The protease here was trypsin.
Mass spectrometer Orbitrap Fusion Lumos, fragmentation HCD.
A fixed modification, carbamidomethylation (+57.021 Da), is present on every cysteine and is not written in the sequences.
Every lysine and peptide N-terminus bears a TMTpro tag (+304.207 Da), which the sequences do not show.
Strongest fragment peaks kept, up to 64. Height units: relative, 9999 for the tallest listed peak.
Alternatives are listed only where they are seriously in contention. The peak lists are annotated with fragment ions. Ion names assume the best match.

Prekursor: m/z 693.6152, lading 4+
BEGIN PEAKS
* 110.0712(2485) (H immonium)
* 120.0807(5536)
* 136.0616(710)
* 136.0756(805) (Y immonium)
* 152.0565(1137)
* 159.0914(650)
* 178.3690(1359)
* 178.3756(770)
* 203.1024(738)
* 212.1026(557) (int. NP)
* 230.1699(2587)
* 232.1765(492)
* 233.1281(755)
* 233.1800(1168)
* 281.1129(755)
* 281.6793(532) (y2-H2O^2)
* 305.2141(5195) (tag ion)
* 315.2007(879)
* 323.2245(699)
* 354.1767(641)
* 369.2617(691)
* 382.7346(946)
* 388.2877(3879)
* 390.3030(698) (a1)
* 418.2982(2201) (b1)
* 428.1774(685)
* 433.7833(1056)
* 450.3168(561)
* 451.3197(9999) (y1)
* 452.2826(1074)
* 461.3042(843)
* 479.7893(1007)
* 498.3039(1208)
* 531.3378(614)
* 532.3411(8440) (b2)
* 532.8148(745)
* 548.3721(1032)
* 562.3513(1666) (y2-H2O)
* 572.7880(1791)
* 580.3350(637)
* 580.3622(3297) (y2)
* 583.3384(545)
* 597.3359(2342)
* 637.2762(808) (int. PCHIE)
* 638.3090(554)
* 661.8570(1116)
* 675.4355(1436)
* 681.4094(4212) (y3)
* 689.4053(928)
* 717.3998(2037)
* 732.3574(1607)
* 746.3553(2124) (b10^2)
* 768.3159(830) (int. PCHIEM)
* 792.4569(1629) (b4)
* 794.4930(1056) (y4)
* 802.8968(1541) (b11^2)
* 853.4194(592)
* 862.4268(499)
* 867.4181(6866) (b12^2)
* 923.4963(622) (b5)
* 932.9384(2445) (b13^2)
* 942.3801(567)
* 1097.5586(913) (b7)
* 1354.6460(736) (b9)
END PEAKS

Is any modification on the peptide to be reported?
No.

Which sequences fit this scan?
INPYMSSPCHIEMILTEK (0.99)

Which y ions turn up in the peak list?
y1, y2, y3 and y4.

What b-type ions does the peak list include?
b1, b2, b4, b5, b7, b9, b10, b11, b12 and b13.

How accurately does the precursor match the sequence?
The theoretical m/z is 693.6161, which gives an error of -1.3 ppm.

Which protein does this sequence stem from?
Large ribosomal subunit protein uL22 (Rpl17, Q9CPR4), residues 136 to 153 (other genes whose proteins hold it: 1).